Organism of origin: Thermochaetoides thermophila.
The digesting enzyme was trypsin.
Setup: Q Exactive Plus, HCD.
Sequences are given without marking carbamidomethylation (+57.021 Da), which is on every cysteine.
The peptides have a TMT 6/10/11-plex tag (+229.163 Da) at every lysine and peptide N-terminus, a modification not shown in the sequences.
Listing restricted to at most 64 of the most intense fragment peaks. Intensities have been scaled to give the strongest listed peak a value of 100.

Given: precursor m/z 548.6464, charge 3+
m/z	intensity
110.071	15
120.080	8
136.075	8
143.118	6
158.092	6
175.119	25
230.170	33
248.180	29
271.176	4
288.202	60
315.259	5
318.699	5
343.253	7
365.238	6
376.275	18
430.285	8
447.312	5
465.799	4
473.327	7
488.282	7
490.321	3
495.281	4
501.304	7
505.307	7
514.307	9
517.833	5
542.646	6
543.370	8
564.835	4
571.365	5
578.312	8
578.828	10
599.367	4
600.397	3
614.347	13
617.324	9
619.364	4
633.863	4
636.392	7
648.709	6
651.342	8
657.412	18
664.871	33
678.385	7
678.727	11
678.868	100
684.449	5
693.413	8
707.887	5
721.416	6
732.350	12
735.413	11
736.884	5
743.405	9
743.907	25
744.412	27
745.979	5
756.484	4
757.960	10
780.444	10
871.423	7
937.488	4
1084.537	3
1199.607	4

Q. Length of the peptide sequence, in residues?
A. The peptide has 13 residues.

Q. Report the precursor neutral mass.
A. 1642.917 Da, where the mass equals 3 times (m/z − 1.00728).

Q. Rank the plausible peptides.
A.
1) ISLGGVRDEAEIR (confidence 0.99)

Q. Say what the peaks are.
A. 158.092 -> y1-NH3, 175.119 -> y1, 230.170 -> cleaved tag, 271.176 -> y2-NH3, 288.202 -> y2, 315.259 -> a1, 343.253 -> b1, 430.285 -> b2, 488.282 -> y4, 505.307 -> b8-H2O²⁺, 514.307 -> b8²⁺, 542.646 -> precursor-H2O³⁺, 543.370 -> b3, 578.828 -> b9²⁺, 614.347 -> b10²⁺, 617.324 -> y5, 651.342 -> y12²⁺, 657.412 -> b5, 678.868 -> b11²⁺, 732.350 -> y6, 735.413 -> b12²⁺, 756.484 -> b6, 871.423 -> y7-NH3, 1084.537 -> y10-NH3

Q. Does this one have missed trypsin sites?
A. 1, namely after R7.

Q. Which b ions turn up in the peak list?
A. b1, b2, b3, b5, b6, b8, b9, b10, b11 and b12.

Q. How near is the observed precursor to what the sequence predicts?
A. -1.9 ppm, based on a calculated m/z of 548.6475.

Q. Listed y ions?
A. y1, y2, y4, y5, y6 and y12.